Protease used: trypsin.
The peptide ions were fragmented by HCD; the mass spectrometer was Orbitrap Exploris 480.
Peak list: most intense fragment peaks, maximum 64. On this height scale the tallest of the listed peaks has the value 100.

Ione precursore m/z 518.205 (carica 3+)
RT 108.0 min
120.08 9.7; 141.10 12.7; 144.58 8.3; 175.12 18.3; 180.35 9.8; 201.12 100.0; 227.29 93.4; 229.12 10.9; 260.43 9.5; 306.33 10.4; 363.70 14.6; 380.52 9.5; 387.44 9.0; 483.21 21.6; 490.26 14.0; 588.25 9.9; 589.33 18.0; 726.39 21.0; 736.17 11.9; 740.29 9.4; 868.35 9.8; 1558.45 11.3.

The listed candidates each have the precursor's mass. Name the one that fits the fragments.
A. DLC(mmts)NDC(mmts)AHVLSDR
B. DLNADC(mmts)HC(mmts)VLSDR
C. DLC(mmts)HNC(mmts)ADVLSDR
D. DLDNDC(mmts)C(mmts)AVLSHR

Result: A, DLC(mmts)NDC(mmts)AHVLSDR. Count the b and y ions that match: 7 for A, 4 for B, 5 for C and 2 for D.

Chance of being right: 99%
Annotation: 175.12 (y1), 490.26 (y4), 589.33 (y5), 726.39 (y6), 363.70 (y6++), 588.25 (y10++), 229.12 (b2), 201.12 (a2)